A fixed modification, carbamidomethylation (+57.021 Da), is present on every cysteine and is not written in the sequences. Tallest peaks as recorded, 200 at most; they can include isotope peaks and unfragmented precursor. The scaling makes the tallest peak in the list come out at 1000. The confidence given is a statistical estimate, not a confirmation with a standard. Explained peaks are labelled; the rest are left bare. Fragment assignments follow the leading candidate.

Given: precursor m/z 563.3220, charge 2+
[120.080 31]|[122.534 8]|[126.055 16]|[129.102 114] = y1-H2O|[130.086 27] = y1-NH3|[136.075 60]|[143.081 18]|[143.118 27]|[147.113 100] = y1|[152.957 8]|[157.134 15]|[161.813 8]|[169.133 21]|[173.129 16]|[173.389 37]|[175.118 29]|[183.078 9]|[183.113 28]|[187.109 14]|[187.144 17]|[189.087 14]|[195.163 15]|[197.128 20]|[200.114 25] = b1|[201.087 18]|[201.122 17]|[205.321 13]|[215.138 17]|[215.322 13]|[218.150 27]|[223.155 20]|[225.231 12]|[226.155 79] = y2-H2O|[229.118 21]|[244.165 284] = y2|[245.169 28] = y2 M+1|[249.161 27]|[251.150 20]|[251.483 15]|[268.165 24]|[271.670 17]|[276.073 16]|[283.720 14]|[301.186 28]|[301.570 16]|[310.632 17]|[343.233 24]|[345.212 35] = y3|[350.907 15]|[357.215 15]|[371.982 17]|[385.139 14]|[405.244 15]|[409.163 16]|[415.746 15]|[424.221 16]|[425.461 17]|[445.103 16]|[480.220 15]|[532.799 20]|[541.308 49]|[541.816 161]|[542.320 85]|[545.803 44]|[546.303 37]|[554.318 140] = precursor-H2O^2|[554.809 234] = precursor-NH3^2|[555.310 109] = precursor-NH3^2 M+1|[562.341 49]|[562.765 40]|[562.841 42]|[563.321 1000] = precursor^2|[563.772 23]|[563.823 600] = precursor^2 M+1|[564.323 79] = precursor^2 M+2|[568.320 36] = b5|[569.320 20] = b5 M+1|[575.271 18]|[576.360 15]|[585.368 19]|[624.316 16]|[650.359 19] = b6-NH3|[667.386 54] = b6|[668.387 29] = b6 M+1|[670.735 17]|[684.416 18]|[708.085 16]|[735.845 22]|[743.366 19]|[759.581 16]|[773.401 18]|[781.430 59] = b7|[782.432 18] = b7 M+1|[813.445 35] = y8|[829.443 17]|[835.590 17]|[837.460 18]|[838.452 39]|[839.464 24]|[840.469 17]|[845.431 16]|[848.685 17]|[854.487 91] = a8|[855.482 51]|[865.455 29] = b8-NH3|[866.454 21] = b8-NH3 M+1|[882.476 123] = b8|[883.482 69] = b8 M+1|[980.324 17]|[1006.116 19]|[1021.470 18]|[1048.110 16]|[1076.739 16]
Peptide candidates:
  (carb)-RLPSAVNTPK (good)
Modifications: carbamylation on the N-terminus; Formula: C48H84N16O15; Explained intensity: 63%; Order not fixed by the main ion series: P3-A5

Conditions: The sample: organism: human gut microbiota; material: fecal microbes (stool). Protease: trypsin. The fragmentation method was HCD, and the measurements were made on Orbitrap Fusion.